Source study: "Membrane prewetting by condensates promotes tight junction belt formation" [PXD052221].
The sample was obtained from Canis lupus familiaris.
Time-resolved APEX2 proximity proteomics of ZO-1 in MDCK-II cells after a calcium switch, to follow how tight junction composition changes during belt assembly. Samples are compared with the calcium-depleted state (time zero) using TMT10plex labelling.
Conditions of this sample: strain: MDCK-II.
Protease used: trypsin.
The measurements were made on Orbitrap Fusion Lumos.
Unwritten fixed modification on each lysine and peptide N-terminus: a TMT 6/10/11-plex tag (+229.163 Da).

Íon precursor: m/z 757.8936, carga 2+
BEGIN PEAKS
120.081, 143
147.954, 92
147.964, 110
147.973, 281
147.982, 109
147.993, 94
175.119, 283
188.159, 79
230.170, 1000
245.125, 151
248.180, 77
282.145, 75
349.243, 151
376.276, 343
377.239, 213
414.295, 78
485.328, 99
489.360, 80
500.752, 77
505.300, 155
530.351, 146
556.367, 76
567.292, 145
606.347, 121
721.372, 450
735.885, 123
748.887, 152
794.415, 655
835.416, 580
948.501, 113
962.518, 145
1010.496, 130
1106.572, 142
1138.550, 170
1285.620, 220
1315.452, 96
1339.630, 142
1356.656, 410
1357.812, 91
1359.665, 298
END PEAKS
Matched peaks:
| m/z | ion |
|---|---|
| 175.119 | y1 +R |
| 567.292 | y5 |
| 794.415 | y7 +NI |
| 1010.496 | y9 +TD |
| 1138.550 | y10 +Q |
| 377.239 | b1 +F |
| 505.300 | b2 +Q |
| 606.347 | b3 +T |
| 721.372 | b4 +D |
| 835.416 | b5 +N |
| 948.501 | b6 +I |
| 1106.572 | b8 +SA |
| 245.125 | y2-NH3 |
| 349.243 | a1 |
| 748.887 | prec-H2O++ |
| 120.081 | imm. F |
| 230.170 | tag ion |
Match: FQTDNISAFSR
Probability: 99%
Runners-up: none
Modifications: only the fixed ones; Chemical formula: C64[13C]4H104N17[15N]O21; Error: -0.1 ppm; Share of listed intensity explained: 59%; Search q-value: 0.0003; Precursor neutral mass: 1513.773 Da; Residues whose order the peaks leave open: S7-A8, F9-S10